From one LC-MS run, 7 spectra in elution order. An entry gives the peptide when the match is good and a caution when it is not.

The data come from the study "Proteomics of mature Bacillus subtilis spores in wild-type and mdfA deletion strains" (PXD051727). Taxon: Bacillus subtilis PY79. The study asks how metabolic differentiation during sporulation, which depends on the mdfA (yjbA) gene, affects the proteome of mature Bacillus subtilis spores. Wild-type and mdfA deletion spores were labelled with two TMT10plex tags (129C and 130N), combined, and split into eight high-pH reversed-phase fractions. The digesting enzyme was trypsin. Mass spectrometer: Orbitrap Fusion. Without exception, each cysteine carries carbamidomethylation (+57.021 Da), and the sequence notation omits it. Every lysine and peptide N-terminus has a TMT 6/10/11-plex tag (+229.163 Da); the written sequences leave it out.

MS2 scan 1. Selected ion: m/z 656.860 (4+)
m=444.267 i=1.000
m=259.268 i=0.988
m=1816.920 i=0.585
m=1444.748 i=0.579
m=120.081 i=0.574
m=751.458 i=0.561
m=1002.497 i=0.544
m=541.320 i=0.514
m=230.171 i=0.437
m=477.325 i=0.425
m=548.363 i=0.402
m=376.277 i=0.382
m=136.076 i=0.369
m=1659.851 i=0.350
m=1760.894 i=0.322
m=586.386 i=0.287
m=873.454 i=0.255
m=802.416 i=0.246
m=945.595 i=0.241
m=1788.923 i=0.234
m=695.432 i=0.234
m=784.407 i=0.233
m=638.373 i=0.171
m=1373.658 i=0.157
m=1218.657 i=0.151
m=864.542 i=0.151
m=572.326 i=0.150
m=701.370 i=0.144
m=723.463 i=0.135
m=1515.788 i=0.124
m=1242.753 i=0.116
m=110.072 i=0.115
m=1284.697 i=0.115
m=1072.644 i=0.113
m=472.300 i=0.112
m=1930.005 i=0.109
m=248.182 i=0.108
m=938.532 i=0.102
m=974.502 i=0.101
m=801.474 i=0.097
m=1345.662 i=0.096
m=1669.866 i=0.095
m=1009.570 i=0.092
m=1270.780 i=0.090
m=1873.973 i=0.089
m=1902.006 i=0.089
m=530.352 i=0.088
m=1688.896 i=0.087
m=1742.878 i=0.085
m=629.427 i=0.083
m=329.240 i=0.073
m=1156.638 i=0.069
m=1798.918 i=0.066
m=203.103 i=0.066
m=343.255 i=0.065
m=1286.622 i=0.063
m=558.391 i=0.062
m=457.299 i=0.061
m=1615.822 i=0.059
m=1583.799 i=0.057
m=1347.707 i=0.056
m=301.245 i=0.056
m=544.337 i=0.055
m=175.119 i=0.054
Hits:
1) VDPPILTGSAPEGTTELFATK, carrying a sodium ion in place of a proton (+21.982 Da) at an undetermined site - probable
From protein: Asparagine--tRNA ligase (asnS, P39772)
Peak identities: imm(F) = 120.081; int(TT) = 203.103; intact tag = 230.171; a1 = 301.245; b1 = 329.240; y1 = 376.277; b2 = 444.267; y2 = 477.325; y3-H2O = 530.352; b3 = 541.320; y3 = 548.363; b4 = 638.373; y4 = 695.432; a5 = 723.463; b5 = 751.458; b6 = 864.542; y10 = 1347.707; y11 = 1444.748; y12 = 1515.788; y14 = 1659.851; b15-H2O = 1669.866; y15-H2O = 1742.878; y15 = 1760.894; a16 = 1788.923; b16-H2O = 1798.918; b16 = 1816.920; y16 = 1873.973; a17 = 1902.006; b17 = 1930.005

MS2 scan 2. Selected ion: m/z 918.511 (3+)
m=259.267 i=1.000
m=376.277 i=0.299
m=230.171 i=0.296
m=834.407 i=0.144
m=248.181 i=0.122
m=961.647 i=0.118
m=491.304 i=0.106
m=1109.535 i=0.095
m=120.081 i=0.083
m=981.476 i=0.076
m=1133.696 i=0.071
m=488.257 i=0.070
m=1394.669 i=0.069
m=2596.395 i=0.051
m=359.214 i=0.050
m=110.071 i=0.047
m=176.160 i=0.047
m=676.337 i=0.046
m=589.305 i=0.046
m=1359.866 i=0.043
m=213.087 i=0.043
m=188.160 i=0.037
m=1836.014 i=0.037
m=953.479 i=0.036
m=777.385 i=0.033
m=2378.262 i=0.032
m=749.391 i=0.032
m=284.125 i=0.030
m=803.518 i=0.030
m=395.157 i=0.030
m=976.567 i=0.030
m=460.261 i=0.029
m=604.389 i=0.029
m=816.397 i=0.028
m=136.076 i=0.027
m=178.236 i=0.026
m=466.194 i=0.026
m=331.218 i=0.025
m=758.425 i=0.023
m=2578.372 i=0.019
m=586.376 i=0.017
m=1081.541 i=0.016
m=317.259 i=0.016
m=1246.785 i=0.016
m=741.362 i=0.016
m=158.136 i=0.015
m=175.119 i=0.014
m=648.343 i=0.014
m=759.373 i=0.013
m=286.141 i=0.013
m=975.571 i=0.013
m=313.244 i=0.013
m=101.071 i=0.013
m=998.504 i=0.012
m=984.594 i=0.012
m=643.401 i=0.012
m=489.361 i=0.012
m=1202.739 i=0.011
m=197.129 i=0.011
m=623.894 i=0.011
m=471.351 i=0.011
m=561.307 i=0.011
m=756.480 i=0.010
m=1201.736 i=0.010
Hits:
1) EETSTGFQLGDLIGDKLN[Deamidated]K - secure
Chemical formula: C113[13C]12H204N25[15N]3O40
From protein: Small ribosomal subunit protein bS1 homolog (ypfD, P38494)
Order taken from the database: L9-D11, G14-D15
Peak identities: imm(Q) = 101.071; imm(F) = 120.081; intact tag = 230.171; int(LGD) = 286.141; a1 = 331.218; b1 = 359.214; y1 = 376.277; a2 = 460.261; int(KL) = 471.351; b2 = 488.257; y2 = 491.304; a3 = 561.307; y3-H2O = 586.376; b3 = 589.305; y3 = 604.389; y7++ = 623.894; int(IGDK) = 643.401; a4 = 648.343; b4 = 676.337; a5 = 749.391; b5-H2O = 759.373; b5 = 777.385; b6-H2O = 816.397; b6 = 834.407; a7 = 953.479; y4 = 961.647; b7 = 981.476; a8 = 1081.541; b8 = 1109.535; y6 = 1133.696; y7 = 1246.785; y8 = 1359.866; b11 = 1394.669; b18 = 2378.262

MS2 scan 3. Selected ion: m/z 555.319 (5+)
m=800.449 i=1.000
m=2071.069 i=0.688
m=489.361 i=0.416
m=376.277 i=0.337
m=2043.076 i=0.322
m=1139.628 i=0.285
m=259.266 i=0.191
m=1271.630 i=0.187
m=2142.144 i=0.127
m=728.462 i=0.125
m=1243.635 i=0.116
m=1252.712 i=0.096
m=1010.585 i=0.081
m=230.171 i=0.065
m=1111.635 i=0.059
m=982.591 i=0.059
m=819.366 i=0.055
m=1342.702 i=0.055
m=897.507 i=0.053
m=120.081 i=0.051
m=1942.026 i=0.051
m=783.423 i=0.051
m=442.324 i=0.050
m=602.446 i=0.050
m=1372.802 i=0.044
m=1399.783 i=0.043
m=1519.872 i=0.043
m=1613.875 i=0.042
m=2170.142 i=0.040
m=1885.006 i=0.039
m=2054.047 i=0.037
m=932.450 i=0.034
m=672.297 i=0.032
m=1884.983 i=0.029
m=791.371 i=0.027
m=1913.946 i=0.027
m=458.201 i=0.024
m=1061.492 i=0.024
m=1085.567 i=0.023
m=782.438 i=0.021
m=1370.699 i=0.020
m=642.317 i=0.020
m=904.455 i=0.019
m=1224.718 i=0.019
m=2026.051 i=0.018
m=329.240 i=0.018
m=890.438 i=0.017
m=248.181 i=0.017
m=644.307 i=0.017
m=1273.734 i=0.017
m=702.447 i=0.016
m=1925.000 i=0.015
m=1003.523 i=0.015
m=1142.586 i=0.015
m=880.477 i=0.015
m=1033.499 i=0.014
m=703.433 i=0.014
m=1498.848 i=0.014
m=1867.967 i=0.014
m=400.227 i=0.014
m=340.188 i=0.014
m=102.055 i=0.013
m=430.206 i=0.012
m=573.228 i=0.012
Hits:
1) IREGDPLEIFVDRDGEVILK picked at isotope +1 - secure
Chemical formula: C119[13C]8H209N29[15N]2O37
From protein: Stage V sporulation protein T (spoVT, P37554)
Order taken from the database: I1-D5, R13-D14
Peak identities: imm(E) = 102.055; imm(F) = 120.081; intact tag = 230.171; int(PLE) = 340.188; y1 = 376.277; int(REGD) = 458.201; y2 = 489.361; y3 = 602.446; b5-H2O = 782.438; b5-NH3 = 783.423; b5 = 800.449; b6-NH3 = 880.477; b6 = 897.507; a7 = 982.591; b7 = 1010.585; b17++ = 1085.567; a8 = 1111.635; b8 = 1139.628; a9 = 1224.718; b9 = 1252.712; y9 = 1273.734; y10 = 1372.802; b10 = 1399.783; b11 = 1498.848; y11 = 1519.872; b12 = 1613.875; b14-NH3 = 1867.967; b14 = 1885.006; b15-NH3 = 1925.000; b15 = 1942.026; a16 = 2043.076; b16-NH3 = 2054.047; b16 = 2071.069; a17 = 2142.144; b17 = 2170.142

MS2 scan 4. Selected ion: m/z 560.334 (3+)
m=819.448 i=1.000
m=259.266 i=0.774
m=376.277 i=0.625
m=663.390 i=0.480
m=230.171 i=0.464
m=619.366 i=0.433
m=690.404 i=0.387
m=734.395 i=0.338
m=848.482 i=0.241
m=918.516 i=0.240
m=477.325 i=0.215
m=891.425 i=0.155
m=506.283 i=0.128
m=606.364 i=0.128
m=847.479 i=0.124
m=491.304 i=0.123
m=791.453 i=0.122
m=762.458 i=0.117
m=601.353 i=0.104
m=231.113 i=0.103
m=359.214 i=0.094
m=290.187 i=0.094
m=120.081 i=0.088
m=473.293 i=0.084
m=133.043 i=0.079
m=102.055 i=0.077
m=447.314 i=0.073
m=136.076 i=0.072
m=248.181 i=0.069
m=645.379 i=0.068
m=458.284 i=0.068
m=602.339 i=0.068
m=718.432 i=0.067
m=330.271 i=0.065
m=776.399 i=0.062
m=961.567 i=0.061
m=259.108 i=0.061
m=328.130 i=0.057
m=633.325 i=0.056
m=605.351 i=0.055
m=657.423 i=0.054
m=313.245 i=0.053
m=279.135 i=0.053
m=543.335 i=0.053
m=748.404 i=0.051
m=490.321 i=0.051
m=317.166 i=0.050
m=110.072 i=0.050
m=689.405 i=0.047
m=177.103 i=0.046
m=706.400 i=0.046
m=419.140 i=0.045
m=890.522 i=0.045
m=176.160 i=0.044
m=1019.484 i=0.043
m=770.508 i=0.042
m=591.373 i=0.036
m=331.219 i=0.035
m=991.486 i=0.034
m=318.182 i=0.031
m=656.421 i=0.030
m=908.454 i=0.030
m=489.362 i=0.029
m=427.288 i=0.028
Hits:
1) EVFELLVQDK picked at isotope +1 - secure
Chemical formula: C72[13C]8H130N14[15N]2O22
From protein: Spore germination protein GerE (gerE, P11470)
Order taken from the database: none
Peak identities: imm(E) = 102.055; imm(F) = 120.081; intact tag = 230.171; a1 = 331.219; b1 = 359.214; y1 = 376.277; b2 = 458.284; y2-H2O = 473.293; y2 = 491.304; y3-H2O = 601.353; y3-NH3 = 602.339; b3 = 605.351; y3 = 619.366; a4 = 706.400; y4 = 718.432; b4 = 734.395; b5 = 847.479; b5 M+1 = 848.482

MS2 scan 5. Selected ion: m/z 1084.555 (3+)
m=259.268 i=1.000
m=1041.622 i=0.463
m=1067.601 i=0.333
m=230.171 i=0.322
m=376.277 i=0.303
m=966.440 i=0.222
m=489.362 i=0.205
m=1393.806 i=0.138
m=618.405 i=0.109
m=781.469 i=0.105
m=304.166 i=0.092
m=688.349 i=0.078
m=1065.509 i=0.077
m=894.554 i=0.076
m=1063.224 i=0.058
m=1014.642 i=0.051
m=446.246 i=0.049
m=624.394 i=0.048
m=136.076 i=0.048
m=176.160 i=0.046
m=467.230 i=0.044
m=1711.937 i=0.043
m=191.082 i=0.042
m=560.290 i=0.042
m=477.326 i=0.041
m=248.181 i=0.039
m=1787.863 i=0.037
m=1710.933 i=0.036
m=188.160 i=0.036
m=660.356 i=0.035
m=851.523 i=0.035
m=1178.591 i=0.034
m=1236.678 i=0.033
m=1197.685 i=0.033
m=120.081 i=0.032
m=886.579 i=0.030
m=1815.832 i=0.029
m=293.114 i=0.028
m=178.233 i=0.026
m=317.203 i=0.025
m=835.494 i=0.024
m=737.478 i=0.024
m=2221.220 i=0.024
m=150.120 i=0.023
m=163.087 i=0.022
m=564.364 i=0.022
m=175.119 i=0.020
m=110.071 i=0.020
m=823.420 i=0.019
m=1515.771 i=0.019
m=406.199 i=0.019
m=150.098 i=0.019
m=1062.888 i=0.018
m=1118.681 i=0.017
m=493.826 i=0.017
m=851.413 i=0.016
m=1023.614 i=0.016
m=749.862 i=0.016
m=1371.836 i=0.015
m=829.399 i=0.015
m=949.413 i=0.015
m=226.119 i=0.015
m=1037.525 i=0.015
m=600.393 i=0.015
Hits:
1) KLADGAIFYAVDDDANFSLM[Oxidation]SDLER picked at isotope +1 - uncertain
Peak identities: imm(F) = 120.081; imm(Y) = 136.076; y1 = 175.119; intact tag = 230.171; y2 = 304.166; b7++ = 564.364; b4 = 886.579; b6 = 1014.642; precursor-CH4SO+++ = 1062.888; precursor-CH4SO+++ M+1 = 1063.224

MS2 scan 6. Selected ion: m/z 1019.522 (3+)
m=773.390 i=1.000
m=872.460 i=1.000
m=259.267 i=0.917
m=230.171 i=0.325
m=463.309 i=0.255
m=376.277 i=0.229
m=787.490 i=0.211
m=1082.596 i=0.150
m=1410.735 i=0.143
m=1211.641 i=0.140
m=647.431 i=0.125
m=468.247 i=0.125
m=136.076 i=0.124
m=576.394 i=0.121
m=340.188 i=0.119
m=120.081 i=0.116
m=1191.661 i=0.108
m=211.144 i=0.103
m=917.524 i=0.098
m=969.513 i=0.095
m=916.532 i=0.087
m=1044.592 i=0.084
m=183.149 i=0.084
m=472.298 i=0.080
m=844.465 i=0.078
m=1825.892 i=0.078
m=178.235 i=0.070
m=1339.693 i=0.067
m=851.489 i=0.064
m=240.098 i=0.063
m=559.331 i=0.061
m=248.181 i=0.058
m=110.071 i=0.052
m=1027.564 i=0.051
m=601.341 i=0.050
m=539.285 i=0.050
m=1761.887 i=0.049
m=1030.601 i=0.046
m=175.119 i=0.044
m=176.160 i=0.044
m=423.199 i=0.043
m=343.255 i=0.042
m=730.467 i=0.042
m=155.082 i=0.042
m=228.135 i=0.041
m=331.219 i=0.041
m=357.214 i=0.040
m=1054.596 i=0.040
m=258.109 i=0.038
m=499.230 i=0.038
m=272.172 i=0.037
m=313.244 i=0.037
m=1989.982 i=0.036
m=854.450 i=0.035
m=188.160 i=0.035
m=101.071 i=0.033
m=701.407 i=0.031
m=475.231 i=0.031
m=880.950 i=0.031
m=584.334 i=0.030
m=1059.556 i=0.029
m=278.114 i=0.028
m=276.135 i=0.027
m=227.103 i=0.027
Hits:
1) LEEGDVPLEQAIN[Deamidated]YFQEGM[Oxidation]ALSK - favoured
2) LEEGDVPLEQAINYFQ[Deamidated]EGM[Oxidation]ALSK - outside chance
3) LEEGDVPLEQAINYFQEGM[Oxidation]ALSK picked at isotope +1 - outside chance
The extra dalton could be deamidation or an isotope peak.
From protein: Exodeoxyribonuclease 7 small subunit (xseB, P54522)
Peak identities (best match): imm(Q) = 101.071; imm(F) = 120.081; imm(Y) = 136.076; int(PL-CO) = 183.149; int(PL) = 211.144; intact tag = 230.171; int(EQ-H2O) = 240.098; int(EQ) = 258.109; int(FQ) = 276.135; int(PLE) = 340.188; b1 = 343.255; y1 = 376.277; y2 = 463.309; int(PLEQ) = 468.247; b2 = 472.298; int(PLEQA) = 539.285; y3 = 576.394; b3 = 601.341; y4 = 647.431; y5-CH4SO = 730.467; b5 = 773.390; y6-CH4SO = 787.490; a6 = 844.465; y6 = 851.489; b6-H2O = 854.450; b6 = 872.460; y7-CH4SO = 916.532; b7 = 969.513; y8-CH4SO = 1044.592; a8 = 1054.596; b8 = 1082.596; y9-CH4SO = 1191.661; b9 = 1211.641; b10 = 1339.693; b11 = 1410.735

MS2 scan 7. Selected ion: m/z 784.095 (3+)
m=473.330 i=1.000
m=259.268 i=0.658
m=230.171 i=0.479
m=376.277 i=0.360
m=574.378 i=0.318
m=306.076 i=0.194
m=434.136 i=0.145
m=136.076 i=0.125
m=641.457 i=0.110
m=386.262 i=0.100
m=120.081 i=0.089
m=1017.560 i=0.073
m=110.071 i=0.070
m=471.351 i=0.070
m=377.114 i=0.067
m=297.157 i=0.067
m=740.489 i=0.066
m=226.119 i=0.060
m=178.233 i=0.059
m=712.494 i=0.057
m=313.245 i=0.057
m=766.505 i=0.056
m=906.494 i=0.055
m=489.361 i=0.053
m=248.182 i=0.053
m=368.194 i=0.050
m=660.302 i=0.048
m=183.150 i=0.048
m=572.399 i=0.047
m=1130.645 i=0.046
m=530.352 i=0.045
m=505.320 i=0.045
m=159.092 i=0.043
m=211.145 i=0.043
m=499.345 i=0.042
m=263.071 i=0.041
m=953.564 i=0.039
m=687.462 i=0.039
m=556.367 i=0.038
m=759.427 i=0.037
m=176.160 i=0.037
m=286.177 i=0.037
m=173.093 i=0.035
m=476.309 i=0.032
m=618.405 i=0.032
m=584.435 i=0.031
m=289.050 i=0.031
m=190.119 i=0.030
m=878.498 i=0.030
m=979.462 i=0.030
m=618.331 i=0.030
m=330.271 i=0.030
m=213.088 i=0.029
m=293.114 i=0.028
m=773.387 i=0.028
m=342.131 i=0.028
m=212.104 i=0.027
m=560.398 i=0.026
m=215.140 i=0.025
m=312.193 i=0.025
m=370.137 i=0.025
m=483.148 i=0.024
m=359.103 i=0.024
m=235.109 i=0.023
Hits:
1) VFPEGFPDELLQELEK picked at isotope +2 - outside chance
2) VFPEGFPDELLQ[Deamidated]ELEK picked at isotope +1 - outside chance
The extra dalton could be deamidation or an isotope peak.
Peak identities (best match): imm(F) = 120.081; intact tag = 230.171; y1 = 376.277; b2 = 476.309; y2 = 505.320; y3 = 618.405; b5 = 759.427; a6 = 878.498; b6 = 906.494